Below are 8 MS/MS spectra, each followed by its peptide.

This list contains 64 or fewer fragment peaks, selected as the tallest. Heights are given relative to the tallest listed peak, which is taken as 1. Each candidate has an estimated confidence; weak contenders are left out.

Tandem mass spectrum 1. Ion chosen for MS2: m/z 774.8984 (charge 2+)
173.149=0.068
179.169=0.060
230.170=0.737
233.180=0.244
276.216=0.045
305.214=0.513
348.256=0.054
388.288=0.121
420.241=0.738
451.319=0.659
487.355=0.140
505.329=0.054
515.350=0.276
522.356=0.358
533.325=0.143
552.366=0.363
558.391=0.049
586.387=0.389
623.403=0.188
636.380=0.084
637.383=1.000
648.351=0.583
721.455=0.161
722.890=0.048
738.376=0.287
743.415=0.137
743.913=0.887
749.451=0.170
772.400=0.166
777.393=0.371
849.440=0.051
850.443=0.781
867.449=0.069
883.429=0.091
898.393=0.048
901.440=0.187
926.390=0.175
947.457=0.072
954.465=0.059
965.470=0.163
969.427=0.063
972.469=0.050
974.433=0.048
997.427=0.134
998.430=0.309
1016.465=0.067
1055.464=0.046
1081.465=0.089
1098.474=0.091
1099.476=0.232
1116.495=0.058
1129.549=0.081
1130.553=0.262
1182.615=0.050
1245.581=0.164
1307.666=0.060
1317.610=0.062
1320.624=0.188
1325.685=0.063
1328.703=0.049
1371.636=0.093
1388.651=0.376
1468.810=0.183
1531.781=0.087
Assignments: 451.319 [y1 +K[+304.2071]] | 552.366 [y2 +T] | 623.403 [y3 +A] | 772.400 [y4 +C[+45.9877]] | 901.440 [y5 +E] | 1016.465 [y6 +D] | 1129.549 [y7 +L] | 420.241 [b1 +[+304.2071]-D] | 533.325 [b2 +L] | 648.351 [b3 +D] | 777.393 [b4 +E] | 926.390 [b5 +C[+45.9877]] | 997.427 [b6 +A] | 1098.474 [b7 +T] | 883.429 [y5-18] | 505.329 [a2] | 898.393 [a5] | 969.427 [a6] | 305.214 [whole tag]
Candidate: [+304.2071]-DLDEC[+45.9877]ATK[+304.2071]
Probability: 90%

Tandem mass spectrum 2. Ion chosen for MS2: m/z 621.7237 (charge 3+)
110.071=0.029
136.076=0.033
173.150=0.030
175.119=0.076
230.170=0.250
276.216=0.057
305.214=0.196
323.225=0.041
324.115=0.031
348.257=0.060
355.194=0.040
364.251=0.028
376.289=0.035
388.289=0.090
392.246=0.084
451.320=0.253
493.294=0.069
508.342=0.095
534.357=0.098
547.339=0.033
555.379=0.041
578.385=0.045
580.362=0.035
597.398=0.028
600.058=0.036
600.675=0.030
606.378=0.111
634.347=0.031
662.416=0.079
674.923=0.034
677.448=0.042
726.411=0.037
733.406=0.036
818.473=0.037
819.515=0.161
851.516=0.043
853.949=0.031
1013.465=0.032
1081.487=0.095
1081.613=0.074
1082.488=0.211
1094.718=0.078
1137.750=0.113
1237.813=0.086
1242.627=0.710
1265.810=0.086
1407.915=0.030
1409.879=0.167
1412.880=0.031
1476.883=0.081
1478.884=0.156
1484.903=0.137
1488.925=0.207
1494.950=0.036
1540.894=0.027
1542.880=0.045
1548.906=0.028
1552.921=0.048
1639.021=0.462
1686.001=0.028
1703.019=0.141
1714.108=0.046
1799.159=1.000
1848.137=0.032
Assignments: 451.320 [y1 +K(+304.21)] | 726.411 [y3 +QM(+15.99)] | 392.246 [b1 +(+304.21)-S] | 493.294 [b2 +T] | 606.378 [b3 +I] | 1137.750 [b5 +VK(+304.21)] | 1265.810 [b6 +Q] | 534.357 [y2-64] | 662.416 [y3-64] | 355.194 [y3-17(2+)] | 1094.718 [y4-64] | 1407.915 [y7-64] | 364.251 [a1] | 578.385 [a3] | 1237.813 [a6] | 305.214 [whole tag]
Candidate: (+304.21)-STIVK(+304.21)QM(+15.99)K(+304.21)
Probability: 90%
Monoisotopic mass: 1862.1481 Da
Order not fixed by the main ion series: V4-K5

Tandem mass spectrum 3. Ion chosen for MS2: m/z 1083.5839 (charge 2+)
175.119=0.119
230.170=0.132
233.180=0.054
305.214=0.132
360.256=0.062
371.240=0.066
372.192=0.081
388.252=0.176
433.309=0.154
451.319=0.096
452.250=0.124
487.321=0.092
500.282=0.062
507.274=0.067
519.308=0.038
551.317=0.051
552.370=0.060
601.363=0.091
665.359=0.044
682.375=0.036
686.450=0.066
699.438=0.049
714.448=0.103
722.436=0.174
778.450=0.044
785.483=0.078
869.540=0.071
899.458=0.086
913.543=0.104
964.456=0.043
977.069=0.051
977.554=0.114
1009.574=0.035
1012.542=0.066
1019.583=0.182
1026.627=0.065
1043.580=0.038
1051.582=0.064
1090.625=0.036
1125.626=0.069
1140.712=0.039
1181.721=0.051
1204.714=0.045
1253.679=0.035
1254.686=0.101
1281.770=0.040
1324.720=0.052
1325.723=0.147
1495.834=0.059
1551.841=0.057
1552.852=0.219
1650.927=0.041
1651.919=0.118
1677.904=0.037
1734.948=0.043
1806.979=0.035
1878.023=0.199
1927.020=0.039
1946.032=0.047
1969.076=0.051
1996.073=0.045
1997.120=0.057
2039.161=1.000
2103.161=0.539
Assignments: 175.119 [y1 +R] | 452.250 [b1 +(+304.21)-M(+15.99)] | 551.317 [b2 +V] | 665.359 [b4 +GG] | 778.450 [b5 +I] | 1090.625 [b8 +AQI] | 371.240 [y3-64] | 500.282 [y4-64] | 899.458 [y8-64] | 1012.542 [y9-64] | 1125.626 [y10-64] | 1253.679 [y11-64] | 1324.720 [y12-64] | 1551.841 [y15-64] | 1650.927 [y16-64] | 487.321 [b2-64] | 601.363 [b4-64] | 714.448 [b5-64] | 785.483 [b6-64] | 913.543 [b7-64] | 1026.627 [b8-64] | 1051.582 [precursor-64(2+)] | 305.214 [whole tag]
Candidate: (+304.21)-M(+15.99)VGGIAQIIAAQEEM(+15.99)LR
Probability: 90%
Monoisotopic mass: 2165.1509 Da
Order not fixed by the main ion series: A6-I8, I9-L16

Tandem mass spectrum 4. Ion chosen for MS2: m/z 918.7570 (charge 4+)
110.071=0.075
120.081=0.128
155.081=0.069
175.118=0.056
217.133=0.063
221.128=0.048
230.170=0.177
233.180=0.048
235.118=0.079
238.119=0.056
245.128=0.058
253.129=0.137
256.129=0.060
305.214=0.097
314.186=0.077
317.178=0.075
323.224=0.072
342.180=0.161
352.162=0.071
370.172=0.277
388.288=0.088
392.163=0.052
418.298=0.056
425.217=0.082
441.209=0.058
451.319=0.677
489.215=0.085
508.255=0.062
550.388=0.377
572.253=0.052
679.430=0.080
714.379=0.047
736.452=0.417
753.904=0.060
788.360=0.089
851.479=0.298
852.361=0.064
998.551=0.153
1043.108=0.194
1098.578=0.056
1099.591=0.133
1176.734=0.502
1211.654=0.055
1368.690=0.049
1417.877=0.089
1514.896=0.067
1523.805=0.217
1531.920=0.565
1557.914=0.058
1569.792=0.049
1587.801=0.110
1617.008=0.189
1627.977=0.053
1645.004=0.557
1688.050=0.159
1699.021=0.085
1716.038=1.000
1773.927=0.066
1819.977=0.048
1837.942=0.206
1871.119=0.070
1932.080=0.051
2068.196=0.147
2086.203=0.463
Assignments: 451.319 [y1 +K(+304.21)] | 550.388 [y2 +V] | 679.430 [y3 +E] | 736.452 [y4 +G] | 851.479 [y5 +D] | 998.551 [y6 +F] | 1099.591 [y7 +T] | 1587.801 [y11] | 1176.734 [b5] | 1417.877 [b7 +LQ] | 1531.920 [b8 +N] | 1645.004 [b9 +L] | 1716.038 [b10 +A] | 1043.108 [b14(2+)] | 1523.805 [y11-64] | 1569.792 [y11-18] | 1514.896 [b8-17] | 1627.977 [b9-17] | 1699.021 [b10-17] | 2068.196 [b14-17] | 1617.008 [a9] | 1688.050 [a10] | 155.081 [int PG] | 217.133 [int PF-28] | 238.119 [int PGT-18] | 245.128 [int PF] | 256.129 [int PGT] | 342.180 [int PPF] | 370.172 [int PGTN] | 392.163 [int PFM(+15.99)] | 489.215 [int PPFM(+15.99)] | 120.081 [imm F] | 305.214 [whole tag]
Candidate: (+304.21)-RK(+304.21)PADLQNLAPGTNPPFM(+15.99)TFDGEVK(+304.21)
Probability: 99%
Monoisotopic mass: 3670.9963 Da
Order not fixed by the main ion series: R1-D5, L6-Q7, P11-N14, P15-M18

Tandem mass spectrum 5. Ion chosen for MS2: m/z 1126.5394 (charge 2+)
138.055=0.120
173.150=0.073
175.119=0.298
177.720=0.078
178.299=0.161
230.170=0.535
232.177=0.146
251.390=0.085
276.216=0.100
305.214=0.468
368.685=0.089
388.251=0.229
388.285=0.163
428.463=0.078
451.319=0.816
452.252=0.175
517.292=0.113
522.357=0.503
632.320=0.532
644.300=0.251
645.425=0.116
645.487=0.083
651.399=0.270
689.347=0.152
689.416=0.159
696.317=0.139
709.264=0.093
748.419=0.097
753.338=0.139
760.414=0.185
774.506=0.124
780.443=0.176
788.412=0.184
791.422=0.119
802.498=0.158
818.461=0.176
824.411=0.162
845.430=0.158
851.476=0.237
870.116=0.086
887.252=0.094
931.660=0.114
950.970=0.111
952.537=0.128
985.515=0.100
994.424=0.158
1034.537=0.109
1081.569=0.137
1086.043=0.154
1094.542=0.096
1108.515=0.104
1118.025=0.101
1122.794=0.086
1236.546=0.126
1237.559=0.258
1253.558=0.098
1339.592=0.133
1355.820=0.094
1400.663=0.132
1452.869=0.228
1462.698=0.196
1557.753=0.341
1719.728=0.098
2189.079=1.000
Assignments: 451.319 [y1 +K[+304.2071]] | 522.357 [y2 +A] | 651.399 [y3 +E] | 780.443 [y4 +E] | 851.476 [y5 +A] | 952.537 [y6 +T] | 1081.569 [y7 +E] | 1400.663 [y10 +GC[+45.9877]L] | 452.252 [b1 +[+304.2071]-M[+15.9949]] | 696.317 [b3 +ED] | 753.338 [b4 +G] | 517.292 [b2-64] | 632.320 [b3-64] | 788.412 [b5-64] | 845.430 [b6-64] | 994.424 [b7-64] | 1236.546 [b9-64] | 1094.542 [precursor-64(2+)] | 1118.025 [precursor-17(2+)] | 305.214 [whole tag]
Candidate: [+304.2071]-M[+15.9949]EDGVGC[+45.9877]LETAEEAK[+304.2071]
Probability: 90%

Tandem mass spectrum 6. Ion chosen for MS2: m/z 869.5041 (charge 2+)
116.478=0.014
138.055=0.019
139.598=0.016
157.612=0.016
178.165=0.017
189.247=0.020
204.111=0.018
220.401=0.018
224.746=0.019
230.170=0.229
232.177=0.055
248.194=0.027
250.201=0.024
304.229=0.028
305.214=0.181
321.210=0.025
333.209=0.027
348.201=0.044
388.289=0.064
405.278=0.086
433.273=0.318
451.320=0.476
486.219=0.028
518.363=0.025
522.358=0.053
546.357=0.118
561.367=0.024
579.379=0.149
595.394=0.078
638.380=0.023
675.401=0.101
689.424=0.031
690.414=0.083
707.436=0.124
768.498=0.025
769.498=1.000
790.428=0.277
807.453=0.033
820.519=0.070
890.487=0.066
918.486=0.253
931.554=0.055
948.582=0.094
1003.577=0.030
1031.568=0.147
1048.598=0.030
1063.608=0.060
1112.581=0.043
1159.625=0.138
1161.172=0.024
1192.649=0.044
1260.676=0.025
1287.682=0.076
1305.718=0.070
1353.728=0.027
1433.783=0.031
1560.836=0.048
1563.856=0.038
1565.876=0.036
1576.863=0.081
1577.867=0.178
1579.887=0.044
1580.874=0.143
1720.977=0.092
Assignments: 451.320 [y1 +K(+304.21)] | 579.379 [y2 +Q] | 707.436 [y3 +Q] | 820.519 [y4 +L] | 948.582 [y5 +Q] | 1063.608 [y6 +D] | 1192.649 [y7 +E] | 433.273 [b1 +(+304.21)-Q] | 546.357 [b2 +L] | 675.401 [b3 +E] | 790.428 [b4 +D] | 918.486 [b5 +Q] | 1031.568 [b6 +L] | 1159.625 [b7 +Q] | 1287.682 [b8 +Q] | 561.367 [y2-18] | 689.424 [y3-18] | 690.414 [y3-17] | 931.554 [y5-17] | 405.278 [a1] | 518.363 [a2] | 890.487 [a5] | 1003.577 [a6] | 486.219 [int LEDQ] | 305.214 [whole tag]
Candidate: (+304.21)-QLEDQLQQK(+304.21)
Probability: 99%
Monoisotopic mass: 1736.9918 Da
Order not fixed by the main ion series: none

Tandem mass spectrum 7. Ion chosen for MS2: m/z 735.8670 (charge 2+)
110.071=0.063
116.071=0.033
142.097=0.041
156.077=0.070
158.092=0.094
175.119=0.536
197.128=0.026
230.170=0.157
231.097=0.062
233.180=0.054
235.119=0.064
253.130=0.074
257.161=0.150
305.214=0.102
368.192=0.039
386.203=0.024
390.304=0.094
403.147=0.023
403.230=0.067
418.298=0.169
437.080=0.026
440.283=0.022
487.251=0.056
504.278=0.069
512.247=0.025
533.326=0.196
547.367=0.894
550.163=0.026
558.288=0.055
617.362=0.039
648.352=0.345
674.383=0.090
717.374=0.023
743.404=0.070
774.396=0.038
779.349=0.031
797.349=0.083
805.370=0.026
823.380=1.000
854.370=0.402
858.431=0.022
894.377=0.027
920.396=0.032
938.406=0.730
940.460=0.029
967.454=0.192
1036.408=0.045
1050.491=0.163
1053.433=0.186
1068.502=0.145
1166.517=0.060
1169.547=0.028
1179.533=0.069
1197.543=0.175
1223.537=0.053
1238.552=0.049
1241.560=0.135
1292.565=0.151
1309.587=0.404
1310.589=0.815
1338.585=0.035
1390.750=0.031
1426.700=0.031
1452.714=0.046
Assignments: 175.119 [y1 +R] | 403.230 [y3 +EV] | 504.278 [y4 +T] | 617.362 [y5 +L] | 674.383 [y6 +G] | 823.380 [y7 +C[+45.9877]] | 938.406 [y8 +D] | 1053.433 [y9 +D] | 418.298 [b1 +[+304.2071]-L] | 533.326 [b2 +D] | 648.352 [b3 +D] | 797.349 [b4 +C[+45.9877]] | 854.370 [b5 +G] | 967.454 [b6 +L] | 1068.502 [b7 +T] | 1197.543 [b8 +E] | 158.092 [y1-17] | 257.161 [y2-17] | 386.203 [y3-17] | 487.251 [y4-17] | 805.370 [y7-18] | 920.396 [y8-18] | 1036.408 [y9-17] | 1050.491 [b7-18] | 1179.533 [b8-18] | 390.304 [a1] | 1169.547 [a8] | 231.097 [int TE] | 437.080 [int DDC[+45.9877]G] | 305.214 [whole tag]
Candidate: [+304.2071]-LDDC[+45.9877]GLTEVR
Probability: 90%

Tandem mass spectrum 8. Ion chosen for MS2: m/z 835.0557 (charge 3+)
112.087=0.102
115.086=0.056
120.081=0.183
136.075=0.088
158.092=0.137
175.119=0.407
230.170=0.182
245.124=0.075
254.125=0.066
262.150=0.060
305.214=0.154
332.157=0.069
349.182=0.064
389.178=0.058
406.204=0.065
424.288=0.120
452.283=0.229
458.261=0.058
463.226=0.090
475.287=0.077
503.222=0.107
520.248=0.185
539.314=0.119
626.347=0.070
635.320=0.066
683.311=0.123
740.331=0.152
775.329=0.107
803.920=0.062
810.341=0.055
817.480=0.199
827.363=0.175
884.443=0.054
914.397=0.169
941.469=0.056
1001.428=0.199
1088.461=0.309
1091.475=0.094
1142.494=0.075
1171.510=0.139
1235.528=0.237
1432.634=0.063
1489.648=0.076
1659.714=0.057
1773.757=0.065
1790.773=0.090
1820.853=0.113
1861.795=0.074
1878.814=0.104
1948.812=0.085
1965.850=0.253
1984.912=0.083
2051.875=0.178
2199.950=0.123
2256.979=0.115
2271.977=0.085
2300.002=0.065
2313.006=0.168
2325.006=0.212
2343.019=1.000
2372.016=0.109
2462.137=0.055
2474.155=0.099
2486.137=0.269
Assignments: 175.119 [y1 +R] | 262.150 [y2 +S] | 349.182 [y3 +S] | 406.204 [y4 +G] | 463.226 [y5 +G] | 520.248 [y6 +G] | 683.311 [y7 +Y] | 740.331 [y8 +G] | 827.363 [y9 +S] | 914.397 [y10 +S] | 1001.428 [y11 +S] | 1088.461 [y12 +S] | 1235.528 [y13 +F] | 1790.773 [y21] | 2051.875 [y24 +SSS] | 452.283 [b1 +(+304.21)-F] | 539.314 [b2 +S] | 626.347 [b3 +S] | 884.443 [b7] | 941.469 [b8 +G] | 1820.853 [b18] | 158.092 [y1-17] | 245.124 [y2-17] | 332.157 [y3-17] | 389.178 [y4-17] | 503.222 [y6-17] | 810.341 [y9-17] | 1659.714 [y19-17] | 1773.757 [y21-17] | 424.288 [a1] | 112.087 [imm R-17] | 120.081 [imm F] | 136.075 [imm Y] | 305.214 [whole tag]
Candidate: (+304.21)-FSSSGGGGGGGRFSSSSGYGGGSSR
Probability: 99%
Monoisotopic mass: 2502.1444 Da
Order not fixed by the main ion series: G9-R12

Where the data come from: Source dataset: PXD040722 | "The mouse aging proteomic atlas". Taxon: Mus musculus. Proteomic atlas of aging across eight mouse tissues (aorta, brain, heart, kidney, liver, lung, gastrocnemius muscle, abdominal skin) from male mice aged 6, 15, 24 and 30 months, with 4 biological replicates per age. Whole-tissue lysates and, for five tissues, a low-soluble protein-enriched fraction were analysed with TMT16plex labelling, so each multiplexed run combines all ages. Protease used: trypsin. Source instrument: Orbitrap Fusion Lumos.